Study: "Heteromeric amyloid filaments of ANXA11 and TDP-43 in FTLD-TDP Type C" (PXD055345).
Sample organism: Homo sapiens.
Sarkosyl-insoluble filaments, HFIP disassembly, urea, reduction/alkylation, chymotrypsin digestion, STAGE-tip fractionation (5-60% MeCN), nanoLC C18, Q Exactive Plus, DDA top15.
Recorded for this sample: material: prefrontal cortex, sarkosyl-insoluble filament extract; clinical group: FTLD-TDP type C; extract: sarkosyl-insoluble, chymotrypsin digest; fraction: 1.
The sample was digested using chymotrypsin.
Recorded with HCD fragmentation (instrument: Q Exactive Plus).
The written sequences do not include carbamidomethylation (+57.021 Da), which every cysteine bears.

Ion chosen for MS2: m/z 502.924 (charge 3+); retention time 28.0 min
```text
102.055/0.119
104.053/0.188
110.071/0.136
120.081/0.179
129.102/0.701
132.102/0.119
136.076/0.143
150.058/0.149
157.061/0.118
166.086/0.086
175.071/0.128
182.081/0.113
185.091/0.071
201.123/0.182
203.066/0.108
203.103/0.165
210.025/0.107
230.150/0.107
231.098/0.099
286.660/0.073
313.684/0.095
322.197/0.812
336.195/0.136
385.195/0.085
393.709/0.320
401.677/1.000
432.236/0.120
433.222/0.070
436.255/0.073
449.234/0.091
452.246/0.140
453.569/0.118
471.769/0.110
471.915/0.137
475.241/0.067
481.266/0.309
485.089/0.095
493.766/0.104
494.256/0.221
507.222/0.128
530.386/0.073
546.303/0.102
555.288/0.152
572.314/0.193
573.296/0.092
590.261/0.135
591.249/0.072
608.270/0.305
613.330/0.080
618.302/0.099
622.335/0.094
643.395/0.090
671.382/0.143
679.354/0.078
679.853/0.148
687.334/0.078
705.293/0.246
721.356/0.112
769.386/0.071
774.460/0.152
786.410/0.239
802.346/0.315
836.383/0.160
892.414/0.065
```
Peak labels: 393.709 b7^2; 608.270 y5; 786.410 b7; 572.314 b5; 104.053 Imm-M; 836.383 y7; 555.288 b5-NH3; 150.058 y1; 671.382 b6; 336.195 b6^2; 590.261 y5-H2O; 507.222 y4; 102.055 Imm-E; 721.356 y6; 622.335 b11^2; 385.195 b7-NH3^2; 613.330 b11-H2O^2; 679.354 b12^2; 286.660 b5^2; 591.249 y5-NH3; 769.386 b7-NH3
Candidate sequences:
1. KRETGVDLTKDNM, firm
Modifications: none; Chemical formula: C61H107N19O23S; Calculated monoisotopic mass: 1505.7508 Da; Intensity explained: 29%; Bonds covered: 7 of 12; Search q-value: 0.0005; Taxon: Homo sapiens; Specificity: one end was not made by the enzyme; Residues whose order the peaks leave open: K1-G5, K10-D11